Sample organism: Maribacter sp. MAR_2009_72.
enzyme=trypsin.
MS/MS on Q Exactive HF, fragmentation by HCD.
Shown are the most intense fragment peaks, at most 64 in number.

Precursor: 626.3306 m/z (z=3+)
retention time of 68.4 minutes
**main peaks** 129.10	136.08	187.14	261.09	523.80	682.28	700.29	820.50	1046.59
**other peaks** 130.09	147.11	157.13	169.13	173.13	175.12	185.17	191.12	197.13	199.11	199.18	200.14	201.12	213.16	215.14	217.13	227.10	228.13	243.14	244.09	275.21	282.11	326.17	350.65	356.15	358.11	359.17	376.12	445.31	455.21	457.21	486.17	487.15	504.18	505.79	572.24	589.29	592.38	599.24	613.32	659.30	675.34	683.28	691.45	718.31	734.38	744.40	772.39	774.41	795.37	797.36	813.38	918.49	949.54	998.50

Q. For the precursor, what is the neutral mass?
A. 1875.970 Da, obtained as 3 × (m/z − 1.00728).

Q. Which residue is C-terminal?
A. Lysine, i.e. K.

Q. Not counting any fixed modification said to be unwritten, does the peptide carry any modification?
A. No.

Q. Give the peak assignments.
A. 129.10 = y1-H2O | 130.09 = y1-NH3 | 147.11 = y1 | 187.14 = internal-IT-CO | 197.13 = internal-IT-H2O | 199.11 = internal-PE-CO | 215.14 = internal-IT | 227.10 = internal-PE | 243.14 = internal-EI | 244.09 = b2 | 261.09 = internal-ME | 275.21 = y2 | 356.15 = internal-PEE | 358.11 = b3-NH3 | 376.12 = internal-DME | 445.31 = y4 | 455.21 = internal-PEEV | 486.17 = b4-H2O | 487.15 = b4-NH3 | 504.18 = b4 | 523.80 = y9++ | 592.38 = y5 | 659.30 = internal-PEEVFG | 691.45 = y6 | 700.29 = b6-H2O | 718.31 = b6 | 813.38 = b7-H2O | 820.50 = y7 | 949.54 = y8 | 1046.59 = y9

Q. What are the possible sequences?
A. QDMEITIPEEVFGIKK (99%)

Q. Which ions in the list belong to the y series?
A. y1, y2, y4, y5, y6, y7, y8 and y9.